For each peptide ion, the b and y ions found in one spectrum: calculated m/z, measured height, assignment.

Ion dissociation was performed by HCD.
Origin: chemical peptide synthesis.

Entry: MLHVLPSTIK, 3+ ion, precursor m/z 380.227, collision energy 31
147.113	97	y1
245.132	12	b2
260.197	19	y2
273.168	40	y5++
361.245	21	y3
382.191	77	b3
440.241	2	b8++
447.774	13	y8++
448.277	36	y4
481.259	40	b4
504.316	37	y9++
545.329	100	y5
594.343	17	b5
658.413	10	y6
757.482	8	y7
778.428	3	b7

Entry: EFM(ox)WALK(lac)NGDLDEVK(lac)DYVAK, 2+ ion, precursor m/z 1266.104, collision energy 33
147.113	36	y1
218.150	55	y2
317.218	28	y3
424.154	100	b3
480.282	53	y4
595.309	60	y5
681.270	32	b5
712.351	14	y12++
769.373	18	y13++
794.354	22	b6
795.425	81	y6
894.493	21	y7
1023.536	38	y8
1138.563	24	y9
1251.647	17	y10
1366.674	17	y11
1423.695	51	y12
1537.738	94	y13
1737.854	28	y14

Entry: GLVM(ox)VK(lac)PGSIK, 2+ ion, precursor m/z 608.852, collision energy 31
147.113	100	y1
171.113	57	b2
260.197	19	y2
270.181	31	b3
347.229	11	y3
404.250	8	y4
417.217	19	b4
474.265	17	y8++
501.303	85	y5
523.799	9	y9++
580.341	2	y10++
701.419	42	y6
716.401	1	b6
800.488	59	y7
947.523	53	y8
1070.591	3	b10

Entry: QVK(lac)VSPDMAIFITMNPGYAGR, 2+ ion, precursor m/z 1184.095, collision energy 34
175.119	39	y1
228.134	38	b2
232.140	11	y2
303.178	13	y3
428.250	100	b3
466.241	11	y4
523.262	5	y5
527.319	13	b4
620.315	85	y6
701.376	29	b12++
734.358	29	y7
865.398	18	y8
966.446	80	y9
1079.530	44	y10
1226.599	90	y11
1339.683	43	y12
1410.720	44	y13
1541.760	36	y14
1656.787	12	y15
1753.840	91	y16
1840.872	64	y17
1939.940	23	y18

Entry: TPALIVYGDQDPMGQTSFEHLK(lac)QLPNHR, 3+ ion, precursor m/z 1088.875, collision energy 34
175.119	45	y1
199.108	30	b2
270.145	89	b3
312.178	7	y2
383.229	86	b4
496.313	45	b5
523.274	100	y4
595.381	16	b6
636.358	22	y5
764.416	21	y6
932.477	11	y15++
964.532	36	y7
1046.523	88	y17++
1077.616	25	y8
1104.037	8	y18++
1214.675	28	y9
1254.090	17	y21++
1335.622	23	y22++
1343.718	14	y10
1385.156	22	y23++
1441.698	7	y24++
1577.818	7	y12

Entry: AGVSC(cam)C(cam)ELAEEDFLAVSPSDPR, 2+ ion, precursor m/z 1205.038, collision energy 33
175.119	8	y1
228.134	3	b3
272.172	100	y2
315.166	1	b4
571.283	7	y5
635.228	1	b6
658.315	13	y6
757.384	2	y7
764.270	2	b7
828.421	7	y8
877.354	2	b8
941.505	2	y9
1088.573	3	y10
1203.600	2	y11
1332.643	3	y12
1461.686	2	y13
1532.723	6	y14
1645.807	1	y15

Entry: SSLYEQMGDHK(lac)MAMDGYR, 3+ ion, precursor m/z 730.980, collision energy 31
175.071	32	b2
175.119	62	y1
288.155	20	b3
338.182	9	y2
395.204	100	y3
422.178	11	y7++
451.219	4	b4
510.231	22	y4
522.236	3	y8++
590.766	18	y9++
641.271	21	y5
648.279	2	y10++
674.796	3	b11++
676.790	22	y11++
712.308	35	y6
742.310	12	y12++
806.339	5	y13++
843.349	47	y7
870.861	71	y14++
952.392	69	y15++
1008.934	12	y16++
1043.465	43	y8
1180.524	6	y9
1348.584	6	b11
1352.572	9	y11
1611.671	4	y13

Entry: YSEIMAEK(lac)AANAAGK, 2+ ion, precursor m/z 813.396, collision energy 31
147.113	39	y1
204.134	27	y2
251.103	35	b2
275.171	32	y3
346.208	13	y4
380.145	97	b3
401.725	3	y8++
460.251	33	y5
493.229	24	b4
501.764	3	y10++
531.289	40	y6
567.285	19	y11++
602.326	66	y7
624.270	4	b5
676.314	4	b12++
695.307	5	b6
802.442	51	y8
824.349	4	b7
931.484	43	y9
1002.521	100	y10
1095.503	2	b9
1133.562	90	y11
1246.646	32	y12
1351.620	2	b12